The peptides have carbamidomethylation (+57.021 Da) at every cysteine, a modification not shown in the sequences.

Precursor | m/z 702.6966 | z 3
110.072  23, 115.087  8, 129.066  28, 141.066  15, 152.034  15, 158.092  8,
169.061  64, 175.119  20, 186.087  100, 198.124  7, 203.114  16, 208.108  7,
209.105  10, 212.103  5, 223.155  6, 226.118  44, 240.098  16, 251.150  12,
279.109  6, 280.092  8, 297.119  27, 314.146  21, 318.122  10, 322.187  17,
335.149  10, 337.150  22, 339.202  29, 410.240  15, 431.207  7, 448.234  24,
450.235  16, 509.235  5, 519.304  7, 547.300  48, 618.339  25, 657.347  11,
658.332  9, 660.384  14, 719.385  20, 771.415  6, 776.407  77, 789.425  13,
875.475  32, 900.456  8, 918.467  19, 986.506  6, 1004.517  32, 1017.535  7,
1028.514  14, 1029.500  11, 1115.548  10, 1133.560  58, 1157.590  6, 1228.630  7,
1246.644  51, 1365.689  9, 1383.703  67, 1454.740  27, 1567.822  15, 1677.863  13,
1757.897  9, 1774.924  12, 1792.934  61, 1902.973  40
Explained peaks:
ion	m/z
y1	175.119
y2	335.149
y3	448.234
y4	547.300
y5	618.339
y6	719.385
y7	776.407
y8	875.475
y9	1004.517
y10	1133.560
y11	1246.644
y12	1383.703
y13	1454.740
y14	1567.822
y16	1792.934
b2	186.087
b3	314.146
y2-NH3	318.122
y3-NH3	431.207
y9-H2O	986.506
y10-H2O	1115.548
y11-H2O	1228.630
y12-H2O	1365.689
y15-H2O	1677.863
y16-H2O	1774.924
y17-H2O	1902.973
b2-NH3	169.061
b3-NH3	297.119
a2	158.092
internal QP-CO	198.124
internal AH	209.105
internal HL-CO	223.155
internal QP	226.118
internal HL	251.150
internal LAH	322.187
internal PQL	339.202
internal PQLA	410.240
internal HLEE	509.235
internal PQLAHL	660.384
imm(H)	110.072
Best candidate: GQQPQLAHLEEVGTAVLCR
Estimated confidence: very strong, 99%
PTMs: only the fixed ones
Molecular formula: C89H148N28O29S
Precursor error: -0.4 ppm
Explained intensity: 79%
Bond coverage: 16 of 18
Observed mass: 2105.068 Da

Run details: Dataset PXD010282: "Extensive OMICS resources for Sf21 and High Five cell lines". The study covers Spodoptera frugiperda and Trichoplusia ni. Experimental condition: strain: Sf21; material: cells; extract: tryptic peptides, high pH reversed-phase prefractionated; method: MaxQuant Andromeda peak list, HCD FTMS. The proteins had been digested by trypsin. Peaks come from MaxQuant's processed lists, in which most multiply charged fragments are given as 1+.